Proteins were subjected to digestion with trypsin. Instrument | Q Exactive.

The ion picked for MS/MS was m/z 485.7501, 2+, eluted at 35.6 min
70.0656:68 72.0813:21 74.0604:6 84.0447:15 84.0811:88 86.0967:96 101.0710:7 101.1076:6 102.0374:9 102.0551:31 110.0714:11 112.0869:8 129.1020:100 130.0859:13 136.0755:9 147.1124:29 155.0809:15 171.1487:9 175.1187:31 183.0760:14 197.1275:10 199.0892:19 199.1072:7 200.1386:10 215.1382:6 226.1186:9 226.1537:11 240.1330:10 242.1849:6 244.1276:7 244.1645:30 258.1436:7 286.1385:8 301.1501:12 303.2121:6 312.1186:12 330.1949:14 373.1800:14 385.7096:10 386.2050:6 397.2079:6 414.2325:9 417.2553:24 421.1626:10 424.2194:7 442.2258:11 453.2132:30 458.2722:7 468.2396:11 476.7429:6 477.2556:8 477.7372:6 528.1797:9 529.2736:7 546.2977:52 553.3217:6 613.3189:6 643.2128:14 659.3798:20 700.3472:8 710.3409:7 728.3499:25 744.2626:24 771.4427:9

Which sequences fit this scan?
1) [Gln->pyro-Glu]-QAEIENKR - almost certain

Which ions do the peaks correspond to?
86.0967,imm(L/I)
84.0811,imm(K-NH3)
546.2977,y4
102.0551,imm(E)
175.1187,y1
417.2553,y3
659.3798,y5
84.0447,a1
155.0809,a2
330.1949,y5²⁺
183.0760,b2
312.1186,b3
385.7096,y6-H2O²⁺
112.0869,imm(R-NH3)
101.0710,imm(Q)
529.2736,y4-NH3
303.2121,y2
101.1076,imm(K)
476.7429,precursor-H2O²⁺
386.2050,y6-NH3²⁺

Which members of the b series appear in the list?
b2 and b3.

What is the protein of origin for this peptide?
Paralemmin-1 (PALM, A0A1D5Q535, Macaca mulatta), residues 178 to 185; the same sequence is also encoded elsewhere (other genes: 1).